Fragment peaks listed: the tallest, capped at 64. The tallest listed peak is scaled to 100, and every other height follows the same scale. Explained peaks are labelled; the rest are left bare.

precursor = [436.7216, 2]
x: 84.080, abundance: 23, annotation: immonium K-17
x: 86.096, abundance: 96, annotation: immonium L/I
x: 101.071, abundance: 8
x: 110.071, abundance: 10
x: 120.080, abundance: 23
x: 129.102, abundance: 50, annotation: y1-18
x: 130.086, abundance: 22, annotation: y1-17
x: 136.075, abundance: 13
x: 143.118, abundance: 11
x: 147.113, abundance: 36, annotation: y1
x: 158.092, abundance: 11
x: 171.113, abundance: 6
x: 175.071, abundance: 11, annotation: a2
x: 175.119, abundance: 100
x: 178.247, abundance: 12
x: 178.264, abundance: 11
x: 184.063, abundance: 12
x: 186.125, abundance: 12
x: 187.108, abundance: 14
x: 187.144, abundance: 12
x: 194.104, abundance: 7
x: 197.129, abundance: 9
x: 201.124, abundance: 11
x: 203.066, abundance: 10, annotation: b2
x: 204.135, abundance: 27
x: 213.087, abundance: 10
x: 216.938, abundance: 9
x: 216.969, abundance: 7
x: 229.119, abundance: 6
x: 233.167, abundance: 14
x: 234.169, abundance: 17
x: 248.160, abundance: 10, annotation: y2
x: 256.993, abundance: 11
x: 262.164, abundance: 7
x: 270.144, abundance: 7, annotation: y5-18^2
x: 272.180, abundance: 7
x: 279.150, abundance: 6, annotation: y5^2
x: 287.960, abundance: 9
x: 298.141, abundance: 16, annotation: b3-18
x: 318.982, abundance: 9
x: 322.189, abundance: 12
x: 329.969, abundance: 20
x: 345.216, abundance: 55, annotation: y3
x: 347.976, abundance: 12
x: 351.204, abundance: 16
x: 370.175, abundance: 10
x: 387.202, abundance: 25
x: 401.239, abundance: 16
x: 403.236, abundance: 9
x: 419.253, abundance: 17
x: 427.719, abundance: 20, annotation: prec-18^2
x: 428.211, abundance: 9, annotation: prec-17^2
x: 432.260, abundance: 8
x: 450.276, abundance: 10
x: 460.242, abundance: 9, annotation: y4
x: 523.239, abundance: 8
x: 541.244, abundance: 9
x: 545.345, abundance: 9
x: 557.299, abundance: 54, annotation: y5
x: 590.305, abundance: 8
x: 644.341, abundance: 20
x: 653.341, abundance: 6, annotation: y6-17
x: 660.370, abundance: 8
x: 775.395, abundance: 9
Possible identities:
#1 DSLPDPTK (prob. 99%)
Elemental formula: C37H61N9O15 | Monoisotopic mass: 871.4287 Da | Precursor error: -0.1 ppm | Matched intensity: 41% | Bond coverage: 6 of 7 | Precursor neutral mass: 871.429 Da | Order not fixed by the main ion series: D1-S2

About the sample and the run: Experimental condition: organism: Saccharomyces cerevisiae. Protein cleavage by trypsin. Ion dissociation was performed by HCD.